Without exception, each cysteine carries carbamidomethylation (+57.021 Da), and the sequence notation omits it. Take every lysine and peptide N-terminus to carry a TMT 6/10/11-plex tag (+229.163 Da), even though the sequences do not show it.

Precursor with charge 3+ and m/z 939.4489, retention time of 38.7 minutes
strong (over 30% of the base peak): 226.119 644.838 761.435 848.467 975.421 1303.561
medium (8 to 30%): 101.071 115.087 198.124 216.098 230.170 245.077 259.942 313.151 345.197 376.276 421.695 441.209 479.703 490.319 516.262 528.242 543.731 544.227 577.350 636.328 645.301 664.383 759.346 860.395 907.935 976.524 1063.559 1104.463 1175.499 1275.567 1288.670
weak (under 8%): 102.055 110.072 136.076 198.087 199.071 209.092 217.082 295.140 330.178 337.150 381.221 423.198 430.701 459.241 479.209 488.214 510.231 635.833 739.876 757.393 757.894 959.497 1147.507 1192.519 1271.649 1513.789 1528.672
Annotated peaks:
| m/z | ion |
|---|---|
| 101.071 | Imm-Q |
| 102.055 | Imm-E |
| 198.087 | internal-NT-H2O |
| 198.124 | internal-QP-CO |
| 199.071 | internal-TD-H2O |
| 216.098 | internal-NT |
| 217.082 | internal-TD |
| 226.119 | internal-QP |
| 230.170 | intact tag |
| 245.077 | internal-DE |
| 295.140 | internal-PQS-H2O |
| 313.151 | internal-PQS |
| 345.197 | b1 |
| 376.276 | y1 |
| 381.221 | y5++ |
| 441.209 | internal-QPQS |
| 459.241 | b3 |
| 490.319 | y2 |
| 516.262 | b4 |
| 528.242 | internal-PQSQS |
| 577.350 | y3 |
| 635.833 | y10-H2O++ |
| 636.328 | y10-NH3++ |
| 644.838 | y10++ |
| 645.301 | b5 |
| 664.383 | y4 |
| 757.393 | y12++ |
| 757.894 | y12++ M+1 |
| 759.346 | b6 |
| 761.435 | y5 |
| 848.467 | y6 |
| 860.395 | b7 |
| 959.497 | y7-NH3 |
| 975.421 | b8 |
| 976.524 | y7 |
| 1063.559 | y8 |
| 1104.463 | b9 |
| 1147.507 | a10 |
| 1175.499 | b10 |
| 1271.649 | y10-NH3 |
| 1275.567 | a11 |
| 1288.670 | y10 |
| 1303.561 | b11 |
| 1513.789 | y12 |
| 1528.672 | b13 |
Possible peptides:
1) DGGGENTDEAQPQPQSQSPSSNK [99%]
Formula: C108[13C]8H184N32[15N]2O47
Monoisotopic mass: 2815.3262 Da
Precursor error: -0.5 ppm
Cleavages seen: 19 of 22
Protein's organism: Mus musculus
Observed mass: 2815.325 Da
Order not shown by the fragments: P12-Q13, P14-Q15

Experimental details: Origin (species): Mus musculus. Recorded for this sample: material: CD4+ T cell blasts; extract: streptavidin affinity purification; mixed: p110δ-AviTag vs control pull-down, unstimulated vs TCR-stimulated. Digest: trypsin. These are HCD spectra acquired on Q Exactive Plus.